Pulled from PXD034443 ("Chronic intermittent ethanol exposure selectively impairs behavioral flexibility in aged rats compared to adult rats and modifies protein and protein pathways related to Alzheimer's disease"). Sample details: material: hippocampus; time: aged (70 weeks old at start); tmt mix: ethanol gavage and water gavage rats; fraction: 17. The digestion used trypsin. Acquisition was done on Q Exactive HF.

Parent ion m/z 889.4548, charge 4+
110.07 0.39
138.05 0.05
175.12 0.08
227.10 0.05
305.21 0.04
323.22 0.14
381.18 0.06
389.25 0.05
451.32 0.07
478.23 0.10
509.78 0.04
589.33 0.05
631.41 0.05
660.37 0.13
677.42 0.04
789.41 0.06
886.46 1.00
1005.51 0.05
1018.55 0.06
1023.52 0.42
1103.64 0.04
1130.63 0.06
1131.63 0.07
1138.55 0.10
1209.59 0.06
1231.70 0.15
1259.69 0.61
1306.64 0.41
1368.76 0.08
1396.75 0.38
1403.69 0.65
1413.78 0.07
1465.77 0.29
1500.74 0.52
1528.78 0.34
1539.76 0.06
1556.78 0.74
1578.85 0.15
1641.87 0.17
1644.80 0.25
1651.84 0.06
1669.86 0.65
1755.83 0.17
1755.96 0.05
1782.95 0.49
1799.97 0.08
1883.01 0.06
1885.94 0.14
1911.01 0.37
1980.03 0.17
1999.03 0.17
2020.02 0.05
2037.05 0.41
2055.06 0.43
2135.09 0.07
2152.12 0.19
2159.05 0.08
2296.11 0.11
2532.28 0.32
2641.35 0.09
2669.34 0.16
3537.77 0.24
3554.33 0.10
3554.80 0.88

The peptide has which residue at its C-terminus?
Arginine (R).

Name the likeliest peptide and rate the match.
[+304.2071]-RGEIEELQHC[+57.0215]LLQSGPPPADHPEAAETLR
Confidence: very strong, 99%
Alternative assignments: none in contention

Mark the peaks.
- 175.12: y1 +R
- 389.25: y3 +TL
- 589.33: y5 +AE
- 660.37: y6 +A
- 789.41: y7 +E
- 886.46: y8 +P
- 1023.52: y9 +H
- 1138.55: y10 +D
- 1209.59: y11 +A
- 1306.64: y12 +P
- 1403.69: y13 +P
- 1500.74: y14 +P
- 1644.80: y16 +SG
- 1885.94: y18 +LQ
- 1999.03: y19 +L
- 2159.05: y20 +C[+57.0215]
- 2296.11: y21 +H
- 1018.55: b6
- 509.78: b6++
- 1131.63: b7 +L
- 1259.69: b8 +Q
- 1396.75: b9 +H
- 1556.78: b10 +C[+57.0215]
- 1669.86: b11 +L
- 1782.95: b12 +L
- 1911.01: b13 +Q
- 2055.06: b15 +SG
- 2152.12: b16 +P
- 2532.28: b20
- 2669.34: b21 +H
- 1005.51: y9-H2O
- 1755.83: y17-NH3
- 1539.76: b10-NH3
- 1651.84: b11-H2O
- 1980.03: b14-H2O
- 2037.05: b15-H2O
- 2135.09: b16-NH3
- 1103.64: a7
- 1231.70: a8
- 1368.76: a9
- 1528.78: a10
- 1641.87: a11
- 1883.01: a13
- 2641.35: a21
- 3554.80: precursor
- 227.10: internal PE
- 381.18: internal PPAD
- 478.23: internal PPPAD
- 110.07: immonium H
- 305.21: cleaved tag

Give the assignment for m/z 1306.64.
At m/z 1306.64 the ion is y12, which denotes the last 12 residues (PADHPEAAETLR), charge 1+.